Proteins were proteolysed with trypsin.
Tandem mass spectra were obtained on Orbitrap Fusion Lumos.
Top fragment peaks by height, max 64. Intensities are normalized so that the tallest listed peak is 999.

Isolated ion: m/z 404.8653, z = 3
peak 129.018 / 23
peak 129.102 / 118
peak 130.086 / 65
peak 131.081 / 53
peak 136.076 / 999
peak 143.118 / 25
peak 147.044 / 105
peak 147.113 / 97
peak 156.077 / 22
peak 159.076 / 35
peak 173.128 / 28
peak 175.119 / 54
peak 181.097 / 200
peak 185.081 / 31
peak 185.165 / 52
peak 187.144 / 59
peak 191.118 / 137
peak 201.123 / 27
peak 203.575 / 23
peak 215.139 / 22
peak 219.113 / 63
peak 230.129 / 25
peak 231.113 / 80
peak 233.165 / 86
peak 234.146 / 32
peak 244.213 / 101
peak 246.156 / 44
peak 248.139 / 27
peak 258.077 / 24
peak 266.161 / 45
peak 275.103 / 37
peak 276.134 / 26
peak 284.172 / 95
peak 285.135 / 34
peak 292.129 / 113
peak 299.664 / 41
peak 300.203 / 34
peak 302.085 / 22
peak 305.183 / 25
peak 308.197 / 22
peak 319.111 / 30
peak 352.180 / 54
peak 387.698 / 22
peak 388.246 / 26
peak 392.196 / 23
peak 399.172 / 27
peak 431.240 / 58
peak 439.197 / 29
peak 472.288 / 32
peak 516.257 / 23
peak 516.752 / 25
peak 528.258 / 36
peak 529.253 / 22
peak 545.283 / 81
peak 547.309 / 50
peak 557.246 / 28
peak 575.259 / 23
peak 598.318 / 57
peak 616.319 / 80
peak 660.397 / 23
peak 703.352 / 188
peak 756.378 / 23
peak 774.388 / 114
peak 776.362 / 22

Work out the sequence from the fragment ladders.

Precursor record: m/z 404.8653 | charge 3+ | neutral mass 1211.574 Da.

y series | from C-terminus | start H2O + H+ (19.018):
y1 147.113: +128.095 = K
y2 284.172: +137.059 = H
y3 431.240: +147.068 = F
y4 545.283: +114.043 = N
y5 616.319: +71.036 = A
y6 703.352: +87.033 = S
y7 774.388: +71.036 = A
MH+ minus the last y ion: 438.19 = residues left unassigned

From the N-terminus, the b series, with one proton (1.007) as its origin:
b2 292.129: +291.122 = a gap (could be Q + Y, in either order)
b3 439.197: +147.068 = F

Sequence with mass gaps: <gap 291.122>FASANFHK.

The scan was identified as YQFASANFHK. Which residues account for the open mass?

YQ accounts for the 291.122 gap (calc. 291.122).
Whole peptide: calculated 1211.572 Da, measured 1211.574.

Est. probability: 99%
Peak labels: Imm-Y (136.076); y6 (703.352); int. FA-28 (191.118); y1-18 (129.102); y7 (774.388); b2 (292.129); y1 (147.113); y2 (284.172); y4 (545.283); y5 (616.319); y1-17 (130.086); int. FA (219.113); y3 (431.240); y6(2+) (352.180); int. AS-28 (131.081); y2-18 (266.161); b2-17 (275.103); y4-17 (528.258); int. AS (159.076); int. FH (285.135); b3 (439.197); int. QF-28 (248.139); int. QF (276.134); y9-17(2+) (516.752); y9-18(2+) (516.257); y7-18 (756.378); y7(2+) (387.698)